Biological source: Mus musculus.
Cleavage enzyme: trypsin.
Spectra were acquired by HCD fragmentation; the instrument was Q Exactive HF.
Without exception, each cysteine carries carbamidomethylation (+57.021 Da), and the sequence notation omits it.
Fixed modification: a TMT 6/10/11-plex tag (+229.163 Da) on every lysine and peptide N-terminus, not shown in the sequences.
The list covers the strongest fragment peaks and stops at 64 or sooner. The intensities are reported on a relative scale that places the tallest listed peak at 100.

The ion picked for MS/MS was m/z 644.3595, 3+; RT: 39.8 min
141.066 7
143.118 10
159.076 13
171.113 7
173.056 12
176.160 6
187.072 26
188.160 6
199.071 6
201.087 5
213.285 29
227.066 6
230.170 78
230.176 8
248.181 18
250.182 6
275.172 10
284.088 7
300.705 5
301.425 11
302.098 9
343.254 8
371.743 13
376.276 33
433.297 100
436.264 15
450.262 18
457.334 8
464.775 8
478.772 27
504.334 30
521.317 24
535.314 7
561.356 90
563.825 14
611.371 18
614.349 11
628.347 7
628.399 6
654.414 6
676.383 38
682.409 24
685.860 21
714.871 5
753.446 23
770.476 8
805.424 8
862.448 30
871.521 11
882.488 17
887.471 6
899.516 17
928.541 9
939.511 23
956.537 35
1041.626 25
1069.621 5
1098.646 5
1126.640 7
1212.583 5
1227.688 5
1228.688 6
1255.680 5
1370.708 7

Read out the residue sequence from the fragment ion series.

The precursor sits at m/z 644.3595 with charge 3+, so the neutral mass is 1930.057 Da.

The y ions, taken from the C-terminus, build up from water plus a proton (19.018):
y1 376.276: +357.258 = K(+229.16)
y2 433.297: +57.021 = G
y3 504.334: +71.037 = A
y4 561.356: +57.022 = G
y5 676.383: +115.027 = D
y6 805.424: +129.041 = E
y7 862.448: +57.024 = G
From: last y ion; to: whole peptide (MH+); difference: 1068.62 = residues not identified by this step

The b ladder begins at 1.007 (a proton) and is read from the N-terminus:
b1 343.254: +342.247 = L/I with the terminal +229.16
b3 628.399: +285.145 = perhaps E + R, or V + W (order unknown)
b5 770.476: +142.077 = tentatively A + A
b6 899.516: +129.040 = E
b7 956.537: +57.021 = G
b8 1069.621: +113.084 = L/I
b9 1126.640: +57.019 = G
b10 1255.680: +129.040 = E
b11 1370.708: +115.028 = D

So far the sequence reads L<285.145><142.077>EGLGEDGAGK, with masses in place of the unread parts. L is written for L/I.

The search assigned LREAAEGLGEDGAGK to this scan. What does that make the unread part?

285.145 = RE (calculated 285.144)
142.077 = AA (calculated 142.074)
The peptide's calculated mass is 1930.053 Da.

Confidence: 99%
Explained peaks:
ion	m/z
y(1)+	376.276
y(2)+	433.297
y(3)+	504.334
y(4)+	561.356
y(5)+	676.383
y(6)+	805.424
y(7)+	862.448
b(1)+	343.254
b(2)++	250.182
b(3)+	628.399
b(5)+	770.476
b(6)+	899.516
b(6)++	450.262
b(7)+	956.537
b(7)++	478.772
b(8)+	1069.621
b(8)++	535.314
b(9)+	1126.640
b(9)++	563.825
b(10)+	1255.680
b(10)++	628.347
b(11)+	1370.708
b(11)++	685.860
b(3)-NH3+	611.371
b(4)-NH3+	682.409
b(5)-NH3+	753.446
b(6)-NH3+	882.488
b(7)-NH3+	939.511
a(6)+	871.521
a(7)+	928.541
a(8)+	1041.626
a(9)+	1098.646
a(10)+	1227.688
int GL-CO	143.118
int EG-CO	159.076
int GL	171.113
int DG	173.056
int EG	187.072
int EA	201.087
int GED-H2O	284.088
int GED	302.098
cleaved tag	230.170
a(10)+ isotope	1228.688